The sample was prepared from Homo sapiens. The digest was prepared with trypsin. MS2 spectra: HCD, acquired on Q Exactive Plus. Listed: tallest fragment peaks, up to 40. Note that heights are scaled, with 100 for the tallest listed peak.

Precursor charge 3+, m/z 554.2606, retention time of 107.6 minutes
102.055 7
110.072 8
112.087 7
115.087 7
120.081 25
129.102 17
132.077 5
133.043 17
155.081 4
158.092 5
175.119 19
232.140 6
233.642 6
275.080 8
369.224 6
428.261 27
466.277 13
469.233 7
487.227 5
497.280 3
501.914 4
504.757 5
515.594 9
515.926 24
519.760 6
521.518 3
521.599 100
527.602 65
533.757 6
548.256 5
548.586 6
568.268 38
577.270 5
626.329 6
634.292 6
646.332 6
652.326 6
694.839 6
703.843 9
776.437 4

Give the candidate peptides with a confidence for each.
#1 RDNTFFRES(ph)PVGR, 99%

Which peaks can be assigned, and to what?
102.055 immonium E | 112.087 immonium R-NH3 | 120.081 immonium F | 158.092 y1-NH3 | 175.119 y1 | 232.140 y2 | 428.261 y4 | 469.233 b7(2+) | 487.227 b4 | 497.280 y5-H3PO4 | 521.599 parent-H3PO4(3+) | 533.757 b8(2+) | 548.256 parent-H2O(3+) | 548.586 parent-NH3(3+) | 568.268 b9-H3PO4(2+) | 626.329 y6-H3PO4 | 634.292 b5 | 646.332 y11-H3PO4(2+) | 694.839 b12-H3PO4(2+) | 703.843 y12-H3PO4(2+)

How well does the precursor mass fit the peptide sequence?
We calculate m/z 554.2579, so the error is +4.9 ppm.

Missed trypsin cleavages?
2 skipped, after R1 and R7.

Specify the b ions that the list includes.
b4, b5, b7 and b8.